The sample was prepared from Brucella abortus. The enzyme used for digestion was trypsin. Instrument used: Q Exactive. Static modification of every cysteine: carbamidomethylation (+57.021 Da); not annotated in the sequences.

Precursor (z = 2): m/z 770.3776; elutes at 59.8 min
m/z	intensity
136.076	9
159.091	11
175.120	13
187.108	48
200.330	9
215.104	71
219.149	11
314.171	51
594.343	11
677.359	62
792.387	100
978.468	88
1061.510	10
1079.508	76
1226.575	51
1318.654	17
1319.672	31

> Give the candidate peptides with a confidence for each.
DVVFTWN[Deamidated]GTTSGVR
Match probability: 99%
Other contenders: none in contention

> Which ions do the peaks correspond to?
y1 at 175.120; y7 at 677.359; y8 at 792.387; y9 at 978.468; y10 at 1079.508; y11 at 1226.575; b2 at 215.104; b3 at 314.171; y10-H2O at 1061.510; a2 at 187.108; immonium W at 159.091

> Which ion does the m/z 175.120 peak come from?
Peak m/z 175.120 -> y1: the last residue (R), charge 1+.

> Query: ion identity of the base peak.
The ion y8 accounts for m/z 792.387: the last 8 residues (NGTTSGVR), charge 1+.

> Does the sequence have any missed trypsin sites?
Zero missed sites.

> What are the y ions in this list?
y1, y7, y8, y9, y10 and y11.